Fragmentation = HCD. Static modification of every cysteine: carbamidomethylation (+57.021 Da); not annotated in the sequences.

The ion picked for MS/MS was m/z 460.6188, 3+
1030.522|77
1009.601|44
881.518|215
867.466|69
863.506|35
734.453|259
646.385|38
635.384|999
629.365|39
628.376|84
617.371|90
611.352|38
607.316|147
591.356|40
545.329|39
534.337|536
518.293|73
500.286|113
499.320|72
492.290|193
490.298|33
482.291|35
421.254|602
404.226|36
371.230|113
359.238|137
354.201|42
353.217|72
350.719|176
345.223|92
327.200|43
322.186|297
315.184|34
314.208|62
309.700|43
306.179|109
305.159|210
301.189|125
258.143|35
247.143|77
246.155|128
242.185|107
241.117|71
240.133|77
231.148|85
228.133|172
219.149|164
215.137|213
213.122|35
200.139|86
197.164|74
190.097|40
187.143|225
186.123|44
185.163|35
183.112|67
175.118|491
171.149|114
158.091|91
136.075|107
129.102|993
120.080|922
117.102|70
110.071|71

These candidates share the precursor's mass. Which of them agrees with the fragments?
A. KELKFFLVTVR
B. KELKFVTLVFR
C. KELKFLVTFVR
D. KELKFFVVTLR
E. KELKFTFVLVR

Best fit: B

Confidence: near certain, 99%
Annotated peaks: {"y1": 175.118, "y2": 322.186, "y3": 421.254, "y4": 534.337, "y5": 635.384, "y6": 734.453, "y7": 881.518, "b2": 258.143, "b3": 371.230, "b4": 499.320, "b5": 646.385, "y1-NH3": 158.091, "y2-NH3": 305.159, "y3-NH3": 404.226, "y5-H2O": 617.371, "y7-H2O": 863.506, "b2-H2O": 240.133, "b2-NH3": 241.117, "b3-H2O": 353.217, "b3-NH3": 354.201, "b4-NH3": 482.291, "b5-H2O": 628.376, "b5-NH3": 629.365, "b5-NH3++": 315.184, "TL-CO internal": 187.143, "TL internal": 215.137, "FV-CO internal": 219.149, "LK internal": 242.185, "FV internal": 247.143, "VTL internal": 314.208, "ELKF internal": 518.293, "imm. F": 120.080}